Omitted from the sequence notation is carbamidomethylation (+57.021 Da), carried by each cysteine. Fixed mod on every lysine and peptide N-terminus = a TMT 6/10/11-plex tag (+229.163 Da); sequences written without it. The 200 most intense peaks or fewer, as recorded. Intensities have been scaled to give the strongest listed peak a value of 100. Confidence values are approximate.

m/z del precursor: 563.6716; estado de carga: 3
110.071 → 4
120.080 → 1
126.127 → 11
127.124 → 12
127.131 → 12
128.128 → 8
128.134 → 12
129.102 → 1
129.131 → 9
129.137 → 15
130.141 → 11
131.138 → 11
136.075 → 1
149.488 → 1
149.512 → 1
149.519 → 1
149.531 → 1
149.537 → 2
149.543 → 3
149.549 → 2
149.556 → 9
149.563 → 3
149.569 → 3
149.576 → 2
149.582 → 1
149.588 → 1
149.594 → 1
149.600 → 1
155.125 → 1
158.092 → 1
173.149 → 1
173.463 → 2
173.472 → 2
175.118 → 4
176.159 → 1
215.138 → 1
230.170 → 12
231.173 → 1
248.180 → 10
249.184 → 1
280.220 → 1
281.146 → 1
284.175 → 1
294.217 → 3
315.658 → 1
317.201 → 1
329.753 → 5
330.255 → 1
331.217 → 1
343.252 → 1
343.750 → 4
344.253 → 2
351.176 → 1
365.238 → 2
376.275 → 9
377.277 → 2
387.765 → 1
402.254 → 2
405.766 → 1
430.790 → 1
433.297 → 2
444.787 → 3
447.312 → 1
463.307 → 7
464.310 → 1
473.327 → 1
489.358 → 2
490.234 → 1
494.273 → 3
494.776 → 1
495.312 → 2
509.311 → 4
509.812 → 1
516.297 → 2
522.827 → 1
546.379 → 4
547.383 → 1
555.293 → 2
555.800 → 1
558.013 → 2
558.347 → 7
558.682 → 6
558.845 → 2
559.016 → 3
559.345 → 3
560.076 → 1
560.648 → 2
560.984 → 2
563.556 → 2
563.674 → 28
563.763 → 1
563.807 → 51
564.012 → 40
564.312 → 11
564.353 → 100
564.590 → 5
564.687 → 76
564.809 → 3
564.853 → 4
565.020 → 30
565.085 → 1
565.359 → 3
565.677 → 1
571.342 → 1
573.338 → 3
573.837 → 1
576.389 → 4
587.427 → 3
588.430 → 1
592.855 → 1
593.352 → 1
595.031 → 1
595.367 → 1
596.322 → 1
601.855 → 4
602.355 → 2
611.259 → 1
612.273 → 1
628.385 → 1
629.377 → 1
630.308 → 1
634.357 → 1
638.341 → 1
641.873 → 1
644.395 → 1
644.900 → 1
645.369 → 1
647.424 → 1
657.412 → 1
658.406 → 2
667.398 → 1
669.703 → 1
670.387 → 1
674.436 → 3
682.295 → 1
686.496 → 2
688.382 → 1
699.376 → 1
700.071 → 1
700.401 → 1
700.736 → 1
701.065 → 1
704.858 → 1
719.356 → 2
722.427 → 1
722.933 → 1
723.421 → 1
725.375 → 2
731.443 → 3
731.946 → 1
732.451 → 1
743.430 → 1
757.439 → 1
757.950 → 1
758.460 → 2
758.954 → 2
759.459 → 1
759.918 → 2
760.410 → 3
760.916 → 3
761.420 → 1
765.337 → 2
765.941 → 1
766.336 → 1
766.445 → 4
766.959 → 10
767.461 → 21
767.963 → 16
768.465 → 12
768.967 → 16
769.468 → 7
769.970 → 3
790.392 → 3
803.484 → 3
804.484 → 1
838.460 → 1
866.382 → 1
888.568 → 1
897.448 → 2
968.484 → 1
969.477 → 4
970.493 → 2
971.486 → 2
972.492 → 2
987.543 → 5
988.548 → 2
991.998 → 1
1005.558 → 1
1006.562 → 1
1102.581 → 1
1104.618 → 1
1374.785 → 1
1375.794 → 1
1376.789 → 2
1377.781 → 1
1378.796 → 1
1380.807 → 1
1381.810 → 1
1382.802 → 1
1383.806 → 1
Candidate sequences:
1. KSQLEASIQAR | 90%
PTMs: only the fixed ones
Calculated mass: 1687.9987 Da
Cleavages seen: 7 of 10
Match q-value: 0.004
Source protein: Polyadenylate-binding protein (CTHT_0042990, G0SAP2)
Protein positions: 476-486
Order not shown by the fragments: S2-E5
Marked peaks:
175.118	y1 +R
645.369	y6
1102.581	y10
587.427	b1 +K
294.217	b1++
522.827	b5++
558.347	b6++ +A
601.855	b7++ +S
658.406	b8++ +I
722.427	b9++ +Q
757.950	b10++ +A
158.092	y1-NH3
592.855	b7-H2O++
593.352	b7-NH3++
563.674	p+++
230.170	whole tag
126.127	tag reporter
127.124	tag reporter
127.131	tag reporter
128.128	tag reporter
128.134	tag reporter
129.131	tag reporter
129.137	tag reporter
130.141	tag reporter
131.138	tag reporter
231.173	whole tag isotope
558.845	b6++ isotope
564.012	p+++ isotope
588.430	b1 isotope
602.355	b7++ isotope
722.933	b9++ isotope

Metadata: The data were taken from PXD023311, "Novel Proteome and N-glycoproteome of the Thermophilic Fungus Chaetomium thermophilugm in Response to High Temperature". The sample was prepared from Thermochaetoides thermophila. The digestion used trypsin. Recorded with HCD fragmentation (instrument: Q Exactive Plus).